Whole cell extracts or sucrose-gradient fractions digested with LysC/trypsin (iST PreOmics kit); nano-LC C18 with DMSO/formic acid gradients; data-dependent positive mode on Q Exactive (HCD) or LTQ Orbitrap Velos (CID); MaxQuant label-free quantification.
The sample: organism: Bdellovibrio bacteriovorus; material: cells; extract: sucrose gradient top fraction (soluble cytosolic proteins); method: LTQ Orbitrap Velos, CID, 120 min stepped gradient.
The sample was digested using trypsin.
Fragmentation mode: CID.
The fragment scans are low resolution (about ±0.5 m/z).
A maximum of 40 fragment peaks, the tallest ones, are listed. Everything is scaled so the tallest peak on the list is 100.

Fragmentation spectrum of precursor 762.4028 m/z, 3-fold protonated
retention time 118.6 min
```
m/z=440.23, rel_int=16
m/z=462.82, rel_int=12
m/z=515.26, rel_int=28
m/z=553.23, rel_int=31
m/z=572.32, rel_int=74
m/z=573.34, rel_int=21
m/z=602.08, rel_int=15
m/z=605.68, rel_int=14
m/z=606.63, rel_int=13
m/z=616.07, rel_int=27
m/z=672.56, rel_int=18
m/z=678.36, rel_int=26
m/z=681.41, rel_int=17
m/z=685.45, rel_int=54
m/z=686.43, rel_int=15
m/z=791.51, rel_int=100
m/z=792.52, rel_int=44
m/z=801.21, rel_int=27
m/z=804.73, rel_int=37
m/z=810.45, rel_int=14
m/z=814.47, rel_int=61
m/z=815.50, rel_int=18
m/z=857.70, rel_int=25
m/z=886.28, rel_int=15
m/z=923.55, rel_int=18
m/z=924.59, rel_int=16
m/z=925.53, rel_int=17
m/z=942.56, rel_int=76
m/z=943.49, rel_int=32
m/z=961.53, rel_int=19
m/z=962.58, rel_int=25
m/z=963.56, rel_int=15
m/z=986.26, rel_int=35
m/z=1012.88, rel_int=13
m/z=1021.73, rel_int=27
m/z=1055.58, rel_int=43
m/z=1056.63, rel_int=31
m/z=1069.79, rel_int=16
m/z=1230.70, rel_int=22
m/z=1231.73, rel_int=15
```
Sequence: TKDGIYLPEGGVIQEIGAEAPK, 0.99
Molecular formula: C102H165N25O34; Mass error: -3.7 ppm; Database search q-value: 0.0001; Source protein: Copper-containing nitrite reductase (B9G79_06270, A0A1Z3N6X4); Protein's organism: Bdellovibrio bacteriovorus
Ions assigned: 515.26 = y5 or b5, 572.32 = y6, 573.34 = y6 isotope, 616.07 = b12++, 672.56 = b13++, 678.36 = b6, 685.45 = y7, 686.43 = y7 isotope, 791.51 = b7, 792.52 = b7 isotope, 801.21 = b15++, 804.73 = y16++, 814.47 = y8, 815.50 = y8 isotope, 857.70 = b16++, 886.28 = y17++ or b17++, 925.53 = y9-NH3, 942.56 = y9, 943.49 = y9 isotope, 986.26 = b19++, 1021.73 = b20++, 1055.58 = y10, 1056.63 = y10 isotope, 1230.70 = b12, 1231.73 = b12 isotope